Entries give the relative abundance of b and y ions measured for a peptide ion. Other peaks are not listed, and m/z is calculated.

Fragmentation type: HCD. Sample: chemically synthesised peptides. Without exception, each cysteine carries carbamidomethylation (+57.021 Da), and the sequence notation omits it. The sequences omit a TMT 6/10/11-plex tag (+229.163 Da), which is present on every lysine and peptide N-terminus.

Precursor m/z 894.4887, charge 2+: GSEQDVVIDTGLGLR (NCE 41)
m/z 616.378 | intensity 100 | label y6
m/z 746.352 | intensity 77 | label b5
m/z 845.420 | intensity 34 | label b6
m/z 175.119 | intensity 28 | label y1
m/z 944.489 | intensity 26 | label b7
m/z 1042.625 | intensity 22 | label y10
m/z 503.266 | intensity 17 | label b3
m/z 1172.600 | intensity 13 | label b9
m/z 287.192 | intensity 11 | label b1
m/z 374.224 | intensity 9 | label b2
m/z 631.325 | intensity 9 | label b4
m/z 515.330 | intensity 8 | label y5
m/z 943.557 | intensity 8 | label y9
m/z 345.224 | intensity 6 | label y3
m/z 731.405 | intensity 6 | label y7
m/z 844.489 | intensity 6 | label y8
m/z 1057.573 | intensity 6 | label b8
m/z 1157.652 | intensity 5 | label y11
m/z 1285.711 | intensity 4 | label y12
m/z 288.203 | intensity 3 | label y2
m/z 458.309 | intensity 3 | label y4
m/z 1330.669 | intensity 3 | label b11
m/z 1414.754 | intensity 2 | label y13
m/z 1501.786 | intensity 2 | label y14
m/z 1273.647 | intensity 1 | label b10

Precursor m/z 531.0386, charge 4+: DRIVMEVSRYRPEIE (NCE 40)
m/z 487.271 | intensity 100 | label b6++
m/z 251.153 | intensity 64 | label b2++
m/z 704.848 | intensity 62 | label y11++
m/z 148.060 | intensity 50 | label y1
m/z 574.807 | intensity 47 | label y9++
m/z 345.197 | intensity 36 | label b1
m/z 754.382 | intensity 34 | label y12++
m/z 592.986 | intensity 30 | label y14+++
m/z 422.749 | intensity 25 | label b5++
m/z 639.328 | intensity 25 | label y10++
m/z 806.404 | intensity 19 | label y6
m/z 536.805 | intensity 17 | label b7++
m/z 439.250 | intensity 14 | label b9+++
m/z 357.229 | intensity 12 | label b4++
m/z 810.924 | intensity 12 | label y13++
m/z 261.145 | intensity 9 | label y2
m/z 580.321 | intensity 9 | label b8++
m/z 621.003 | intensity 9 | label b13+++
m/z 493.604 | intensity 8 | label b10+++
m/z 643.341 | intensity 6 | label y5
m/z 545.638 | intensity 5 | label b11+++
m/z 658.371 | intensity 5 | label b9++
m/z 501.298 | intensity 3 | label b2
m/z 525.272 | intensity 3 | label y8++
m/z 973.534 | intensity 3 | label b6

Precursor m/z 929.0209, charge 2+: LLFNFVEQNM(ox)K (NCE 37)
m/z 343.254 | intensity 100 | label b1
m/z 456.338 | intensity 78 | label b2
m/z 717.450 | intensity 57 | label b4
m/z 864.518 | intensity 46 | label b5
m/z 603.407 | intensity 39 | label b3
m/z 963.586 | intensity 33 | label b6
m/z 376.276 | intensity 31 | label y1
m/z 1092.629 | intensity 27 | label b7
m/z 1220.688 | intensity 15 | label b8
m/z 1334.731 | intensity 10 | label b9
m/z 894.455 | intensity 7 | label y5
m/z 765.413 | intensity 6 | label y4
m/z 637.354 | intensity 5 | label y3
m/z 523.311 | intensity 4 | label y2
m/z 993.524 | intensity 4 | label y6
m/z 1401.703 | intensity 4 | label y9
m/z 1254.635 | intensity 3 | label y8
m/z 1140.592 | intensity 2 | label y7
m/z 1514.787 | intensity 2 | label y10

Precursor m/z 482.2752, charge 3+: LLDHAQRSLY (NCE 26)
m/z 571.365 | intensity 100 | label b3
m/z 737.394 | intensity 99 | label y6
m/z 354.716 | intensity 62 | label b4++
m/z 666.357 | intensity 59 | label y5
m/z 632.372 | intensity 33 | label b9++
m/z 182.081 | intensity 28 | label y1
m/z 437.730 | intensity 21 | label y7++
m/z 390.234 | intensity 20 | label b5++
m/z 575.830 | intensity 16 | label b8++
m/z 538.298 | intensity 8 | label y4
m/z 454.264 | intensity 6 | label b6++
m/z 456.338 | intensity 6 | label b2
m/z 532.314 | intensity 6 | label b7++
m/z 343.254 | intensity 5 | label b1
m/z 708.424 | intensity 5 | label b4
m/z 874.453 | intensity 5 | label y7

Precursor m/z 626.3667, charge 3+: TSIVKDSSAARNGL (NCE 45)
m/z 775.406 | intensity 100 | label y8
m/z 418.250 | intensity 51 | label b2
m/z 531.334 | intensity 51 | label b3
m/z 551.847 | intensity 50 | label b6++
m/z 638.879 | intensity 38 | label b8++
m/z 331.218 | intensity 34 | label b1
m/z 630.402 | intensity 31 | label b4
m/z 674.398 | intensity 30 | label b9++
m/z 890.433 | intensity 23 | label y9
m/z 595.363 | intensity 18 | label b7++
m/z 673.883 | intensity 14 | label y11++
m/z 494.334 | intensity 12 | label b5++
m/z 601.342 | intensity 12 | label y6
m/z 773.941 | intensity 12 | label y13++
m/z 709.916 | intensity 11 | label b10++
m/z 132.102 | intensity 10 | label y1
m/z 459.267 | intensity 9 | label y4
m/z 688.374 | intensity 9 | label y7
m/z 624.349 | intensity 7 | label y10++
m/z 189.123 | intensity 6 | label y2

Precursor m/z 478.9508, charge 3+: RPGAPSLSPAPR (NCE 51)
m/z 175.119 | intensity 100 | label y1
m/z 440.262 | intensity 88 | label y4
m/z 398.237 | intensity 80 | label b6++
m/z 272.172 | intensity 76 | label y2
m/z 527.294 | intensity 46 | label y5
m/z 386.271 | intensity 39 | label b1
m/z 343.209 | intensity 29 | label y3
m/z 727.410 | intensity 29 | label y7
m/z 270.676 | intensity 24 | label b3++
m/z 354.721 | intensity 24 | label b5++
m/z 795.467 | intensity 24 | label b6
m/z 306.195 | intensity 20 | label b4++
m/z 454.779 | intensity 20 | label b7++
m/z 540.346 | intensity 17 | label b3
m/z 611.383 | intensity 17 | label b4
m/z 640.378 | intensity 17 | label y6
m/z 193.639 | intensity 15 | label b1++
m/z 498.295 | intensity 15 | label b8++
m/z 824.462 | intensity 15 | label y8
m/z 172.108 | intensity 10 | label y3++
m/z 220.634 | intensity 10 | label y4++
m/z 242.166 | intensity 5 | label b2++
m/z 952.521 | intensity 5 | label y10
m/z 1049.574 | intensity 5 | label y11
m/z 708.435 | intensity 2 | label b5
m/z 908.552 | intensity 2 | label b7
m/z 995.584 | intensity 2 | label b8

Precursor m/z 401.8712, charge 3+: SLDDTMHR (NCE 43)
m/z 317.202 | intensity 100 | label b1
m/z 175.119 | intensity 98 | label y1
m/z 312.178 | intensity 60 | label y2
m/z 545.313 | intensity 56 | label b3
m/z 430.286 | intensity 40 | label b2
m/z 660.340 | intensity 38 | label b4
m/z 443.218 | intensity 31 | label y3
m/z 156.593 | intensity 11 | label y2++
m/z 544.266 | intensity 10 | label y4
m/z 222.113 | intensity 4 | label y3++
m/z 659.293 | intensity 3 | label y5
m/z 761.388 | intensity 1 | label b5
m/z 774.320 | intensity 1 | label y6

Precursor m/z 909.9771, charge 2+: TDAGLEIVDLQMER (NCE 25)
m/z 676.345 | intensity 100 | label y5
m/z 446.245 | intensity 73 | label b2
m/z 1143.609 | intensity 46 | label b9
m/z 175.119 | intensity 25 | label y1
m/z 816.430 | intensity 24 | label b6
m/z 517.282 | intensity 16 | label b3
m/z 929.514 | intensity 15 | label b7
m/z 687.387 | intensity 14 | label b5
m/z 1373.709 | intensity 14 | label y12
m/z 331.218 | intensity 12 | label b1
m/z 1003.524 | intensity 11 | label y8
m/z 1028.583 | intensity 11 | label b8
m/z 791.372 | intensity 9 | label y6
m/z 574.303 | intensity 7 | label b4
m/z 890.440 | intensity 7 | label y7
m/z 1132.567 | intensity 7 | label y9
m/z 1302.672 | intensity 6 | label y11
m/z 435.202 | intensity 5 | label y3
m/z 563.261 | intensity 5 | label y4
m/z 1488.736 | intensity 4 | label y13
m/z 1256.694 | intensity 3 | label b10
m/z 304.162 | intensity 2 | label y2

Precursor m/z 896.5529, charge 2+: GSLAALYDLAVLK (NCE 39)
m/z 629.382 | intensity 100 | label b5
m/z 376.276 | intensity 97 | label y1
m/z 558.345 | intensity 90 | label b4
m/z 489.360 | intensity 76 | label y2
m/z 487.308 | intensity 63 | label b3
m/z 1020.556 | intensity 58 | label b8
m/z 742.466 | intensity 53 | label b6
m/z 374.224 | intensity 49 | label b2
m/z 588.428 | intensity 35 | label y3
m/z 772.549 | intensity 34 | label y5
m/z 659.465 | intensity 23 | label y4
m/z 287.192 | intensity 22 | label b1
m/z 1204.677 | intensity 22 | label b10
m/z 1133.640 | intensity 19 | label b9
m/z 887.576 | intensity 17 | label y6
m/z 1050.640 | intensity 16 | label y7
m/z 905.529 | intensity 14 | label b7
m/z 1303.746 | intensity 10 | label b11
m/z 1163.724 | intensity 7 | label y8
m/z 1234.761 | intensity 7 | label y9
m/z 1305.798 | intensity 7 | label y10
m/z 1416.830 | intensity 3 | label b12
m/z 1418.882 | intensity 2 | label y11

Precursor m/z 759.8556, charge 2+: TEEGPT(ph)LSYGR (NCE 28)
m/z 595.320 | intensity 100 | label y5
m/z 589.303 | intensity 66 | label b3
m/z 482.236 | intensity 53 | label y4
m/z 460.260 | intensity 33 | label b2
m/z 646.325 | intensity 31 | label b4
m/z 232.140 | intensity 24 | label y2
m/z 175.119 | intensity 23 | label y1
m/z 395.204 | intensity 21 | label y3
m/z 331.218 | intensity 18 | label b1
m/z 930.408 | intensity 12 | label y8
m/z 743.377 | intensity 6 | label b5

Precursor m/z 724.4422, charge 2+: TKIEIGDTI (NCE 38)
m/z 608.371 | intensity 100 | label b7++
m/z 465.805 | intensity 61 | label b4++
m/z 522.347 | intensity 16 | label b5++
m/z 658.895 | intensity 14 | label b8++
m/z 550.858 | intensity 10 | label b6++
m/z 233.150 | intensity 6 | label y2
m/z 930.602 | intensity 5 | label b4
m/z 331.218 | intensity 3 | label b1
m/z 688.476 | intensity 3 | label b2
m/z 1215.735 | intensity 3 | label b7
m/z 132.102 | intensity 2 | label y1
m/z 801.560 | intensity 2 | label b3
m/z 1043.687 | intensity 1 | label b5
m/z 1100.708 | intensity 1 | label b6
m/z 1117.667 | intensity 1 | label y8

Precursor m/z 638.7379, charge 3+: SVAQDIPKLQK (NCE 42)
m/z 730.393 | intensity 100 | label b5
m/z 317.202 | intensity 56 | label b1
m/z 536.368 | intensity 55 | label y5++
m/z 376.276 | intensity 39 | label y1
m/z 416.271 | intensity 36 | label b2
m/z 487.308 | intensity 35 | label b3
m/z 592.910 | intensity 34 | label y6++
m/z 504.334 | intensity 31 | label y2
m/z 617.418 | intensity 24 | label y3
m/z 843.477 | intensity 19 | label b6
m/z 1071.729 | intensity 18 | label y5
m/z 615.366 | intensity 15 | label b4
m/z 649.398 | intensity 9 | label b8++
m/z 749.971 | intensity 6 | label y9++
m/z 705.940 | intensity 4 | label b9++
m/z 769.969 | intensity 4 | label b10++
m/z 974.676 | intensity 4 | label y4
m/z 487.842 | intensity 2 | label y4++
m/z 799.506 | intensity 2 | label y10++
m/z 1184.813 | intensity 1 | label y6
m/z 1299.840 | intensity 1 | label y7